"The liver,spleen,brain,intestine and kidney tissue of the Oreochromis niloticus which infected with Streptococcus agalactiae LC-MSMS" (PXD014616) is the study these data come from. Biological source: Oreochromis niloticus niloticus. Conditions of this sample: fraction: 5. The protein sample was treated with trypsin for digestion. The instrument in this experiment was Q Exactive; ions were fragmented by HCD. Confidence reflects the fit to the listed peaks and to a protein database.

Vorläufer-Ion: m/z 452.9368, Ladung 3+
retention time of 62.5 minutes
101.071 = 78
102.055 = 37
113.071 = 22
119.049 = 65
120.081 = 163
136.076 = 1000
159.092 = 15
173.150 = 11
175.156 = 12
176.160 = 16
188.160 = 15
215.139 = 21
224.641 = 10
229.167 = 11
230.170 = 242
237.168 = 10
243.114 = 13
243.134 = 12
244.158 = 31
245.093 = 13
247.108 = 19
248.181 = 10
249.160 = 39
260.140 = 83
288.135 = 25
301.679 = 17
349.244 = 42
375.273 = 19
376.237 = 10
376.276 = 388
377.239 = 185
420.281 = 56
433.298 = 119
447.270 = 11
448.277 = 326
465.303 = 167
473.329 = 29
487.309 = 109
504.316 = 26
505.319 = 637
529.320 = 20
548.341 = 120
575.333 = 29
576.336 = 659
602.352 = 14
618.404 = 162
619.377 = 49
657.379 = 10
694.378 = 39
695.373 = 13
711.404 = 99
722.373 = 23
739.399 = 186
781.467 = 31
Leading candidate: (tmt)-FAQYLEK(tmt) (99%)
Mods: a TMT 6/10/11-plex tag on the N-terminus and a TMT 6/10/11-plex tag on K7 | Calculated monoisotopic mass: 1355.7855 Da | From protein: Alpha-1,4 glucan phosphorylase (PYGL, A0A669BSK7) | Measured neutral mass: 1355.789 Da | Residues whose order the peaks leave open: none
Fragment assignments:
101.071 = 78 imm Q
102.055 = 37 imm E
113.071 = 22 none
119.049 = 65 none
120.081 = 163 imm F
136.076 = 1000 imm Y
159.092 = 15 none
173.150 = 11 none
175.156 = 12 none
176.160 = 16 none
188.160 = 15 none
215.139 = 21 internal LE-CO
224.641 = 10 none
229.167 = 11 none
230.170 = 242 cleaved tag
237.168 = 10 none
243.114 = 13 none
243.134 = 12 internal LE
244.158 = 31 y2-H2O 2+
245.093 = 13 none
247.108 = 19 none
248.181 = 10 none
249.160 = 39 none
260.140 = 83 none
288.135 = 25 none
301.679 = 17 none
349.244 = 42 a1
375.273 = 19 none
376.237 = 10 none
376.276 = 388 y1
377.239 = 185 b1
420.281 = 56 a2
433.298 = 119 none
447.270 = 11 none
448.277 = 326 b2
465.303 = 167 none
473.329 = 29 none
487.309 = 109 y2-H2O
504.316 = 26 none
505.319 = 637 y2
529.320 = 20 none
548.341 = 120 a3
575.333 = 29 none
576.336 = 659 b3
602.352 = 14 none
618.404 = 162 y3
619.377 = 49 none
657.379 = 10 none
694.378 = 39 none
695.373 = 13 none
711.404 = 99 a4
722.373 = 23 b4-NH3
739.399 = 186 b4
781.467 = 31 y4